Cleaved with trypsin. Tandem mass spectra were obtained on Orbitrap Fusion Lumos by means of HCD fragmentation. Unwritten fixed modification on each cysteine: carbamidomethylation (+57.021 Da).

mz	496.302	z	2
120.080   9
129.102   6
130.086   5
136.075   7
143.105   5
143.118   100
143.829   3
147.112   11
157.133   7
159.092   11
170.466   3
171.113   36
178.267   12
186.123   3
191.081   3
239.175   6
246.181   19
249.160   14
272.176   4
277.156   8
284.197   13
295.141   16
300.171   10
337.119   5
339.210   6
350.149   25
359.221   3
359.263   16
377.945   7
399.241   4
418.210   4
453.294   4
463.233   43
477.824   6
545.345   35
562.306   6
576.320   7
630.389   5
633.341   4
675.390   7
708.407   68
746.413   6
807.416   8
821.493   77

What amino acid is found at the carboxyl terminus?
K (lysine).

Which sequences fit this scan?
GLLYWIVK
How sure: near certain

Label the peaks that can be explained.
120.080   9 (unknown)
129.102   6 (y1-H2O)
130.086   5 (y1-NH3)
136.075   7 (imm. Y)
143.105   5 (unknown)
143.118   100 (a2)
143.829   3 (unknown)
147.112   11 (y1)
157.133   7 (unknown)
159.092   11 (imm. W)
170.466   3 (unknown)
171.113   36 (b2)
178.267   12 (unknown)
186.123   3 (unknown)
191.081   3 (unknown)
239.175   6 (unknown)
246.181   19 (y2)
249.160   14 (LY-CO internal)
272.176   4 (WI-CO internal)
277.156   8 (LY internal)
284.197   13 (b3)
295.141   16 (unknown)
300.171   10 (WI internal)
337.119   5 (unknown)
339.210   6 (unknown)
350.149   25 (YW internal)
359.221   3 (unknown)
359.263   16 (y3)
377.945   7 (unknown)
399.241   4 (WIV internal)
418.210   4 (unknown)
453.294   4 (unknown)
463.233   43 (LYW internal)
477.824   6 (unknown)
545.345   35 (y4)
562.306   6 (YWIV internal)
576.320   7 (LLYW internal)
630.389   5 (unknown)
633.341   4 (b5)
675.390   7 (unknown)
708.407   68 (y5)
746.413   6 (unknown)
807.416   8 (unknown)
821.493   77 (y6)

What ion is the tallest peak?
The peak at m/z 143.118 is the ion a2, which here means the first 2 residues (GL), charge 1+, minus CO.

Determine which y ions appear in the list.
y1, y2, y3, y4, y5 and y6.